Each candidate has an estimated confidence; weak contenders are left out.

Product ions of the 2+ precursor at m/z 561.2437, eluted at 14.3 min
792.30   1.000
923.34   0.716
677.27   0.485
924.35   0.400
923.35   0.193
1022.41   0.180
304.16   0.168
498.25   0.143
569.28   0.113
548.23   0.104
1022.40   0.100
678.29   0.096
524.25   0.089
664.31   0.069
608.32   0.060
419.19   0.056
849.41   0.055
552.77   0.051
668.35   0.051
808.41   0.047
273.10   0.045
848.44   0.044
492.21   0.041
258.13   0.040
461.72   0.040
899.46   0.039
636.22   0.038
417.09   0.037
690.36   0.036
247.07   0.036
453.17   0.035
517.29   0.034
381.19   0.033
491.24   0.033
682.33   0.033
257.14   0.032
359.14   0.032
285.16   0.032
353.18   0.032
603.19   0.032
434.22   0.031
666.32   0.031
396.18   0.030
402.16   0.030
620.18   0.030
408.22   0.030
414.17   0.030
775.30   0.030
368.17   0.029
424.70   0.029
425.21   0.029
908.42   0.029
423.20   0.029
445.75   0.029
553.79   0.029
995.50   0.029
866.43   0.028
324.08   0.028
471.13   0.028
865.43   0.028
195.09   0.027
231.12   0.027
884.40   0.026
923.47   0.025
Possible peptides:
- VVMDEEDER, very strong, 99%
Modifications: none | Precursor mass error: +2.0 ppm | Matched intensity: 58% | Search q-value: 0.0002 | Protein: Transcription termination/antitermination protein NusA (nusA, A0A0H3C3M7) | Taxon: Caulobacter vibrioides | Observed mass: 1120.473 Da
Annotated peaks: 231.12 is int(VM), 247.07 is int(MD), 304.16 is y_2, 402.16 is y_3-NH3, 419.19 is y_3, 453.17 is y_7-H2O 2+, 548.23 is y_4, 677.27 is y_5, 792.30 is y_6, 923.34 is y_7, 924.35 is y_7 13C, 1022.41 is y_8

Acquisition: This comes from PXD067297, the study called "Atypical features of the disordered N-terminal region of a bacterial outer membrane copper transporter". Sample source (organism): Caulobacter vibrioides NA1000. Sample details: strain: NA1000; medium: PYE. enzyme=trypsin. Which instrument? timsTOF Pro.